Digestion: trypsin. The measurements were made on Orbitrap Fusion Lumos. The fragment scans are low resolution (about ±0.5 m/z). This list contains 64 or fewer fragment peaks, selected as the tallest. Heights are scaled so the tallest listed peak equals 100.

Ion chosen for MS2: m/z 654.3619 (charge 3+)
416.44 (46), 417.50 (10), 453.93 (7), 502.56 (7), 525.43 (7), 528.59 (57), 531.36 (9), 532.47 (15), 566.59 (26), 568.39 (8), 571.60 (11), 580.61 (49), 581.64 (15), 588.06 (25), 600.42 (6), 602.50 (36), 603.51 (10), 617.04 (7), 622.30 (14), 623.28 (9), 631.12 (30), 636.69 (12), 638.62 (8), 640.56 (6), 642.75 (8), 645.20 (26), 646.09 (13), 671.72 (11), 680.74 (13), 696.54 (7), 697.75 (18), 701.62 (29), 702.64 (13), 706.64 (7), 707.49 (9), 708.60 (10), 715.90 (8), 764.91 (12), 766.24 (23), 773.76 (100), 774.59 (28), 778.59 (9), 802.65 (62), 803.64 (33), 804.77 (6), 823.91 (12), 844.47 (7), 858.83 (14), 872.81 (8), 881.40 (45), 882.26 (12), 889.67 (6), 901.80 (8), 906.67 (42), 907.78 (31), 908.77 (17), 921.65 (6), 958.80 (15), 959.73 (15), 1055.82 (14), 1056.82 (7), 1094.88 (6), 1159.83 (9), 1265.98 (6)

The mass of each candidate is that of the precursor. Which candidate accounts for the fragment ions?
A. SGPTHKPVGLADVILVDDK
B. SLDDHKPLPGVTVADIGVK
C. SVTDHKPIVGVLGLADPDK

Selected: B, SLDDHKPLPGVTVADIGVK.

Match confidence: 99%
Fragment assignments: 773.76 -> b15^2 | 802.65 -> y8 | 528.59 -> y11^2 | 580.61 -> b11^2 | 416.44 -> y4 | 881.40 -> y17^2 | 906.67 -> b8 | 602.50 -> y6 | 803.64 -> y8 iso1 | 631.12 -> b12^2 | 701.62 -> y7 | 588.06 -> y17^3 | 766.24 -> y15^2 | 697.75 -> y14^2 | 958.80 -> y10 | 1055.82 -> y11 | 858.83 -> b17^2 | 680.74 -> b13^2 | 702.64 -> y7 iso1 | 823.91 -> y16^2 | 671.72 -> b13-H2O^2 | 571.60 -> b11-H2O^2 | 603.51 -> y6 iso1 | 417.50 -> y4 iso1 | 1159.83 -> b11 | 568.39 -> b5 | 901.80 -> y9 | 502.56 -> b9^2 | 696.54 -> b6 | 453.93 -> b8^2 | 1056.82 -> y11 iso1 | 889.67 -> b8-NH3 | 1265.98 -> y13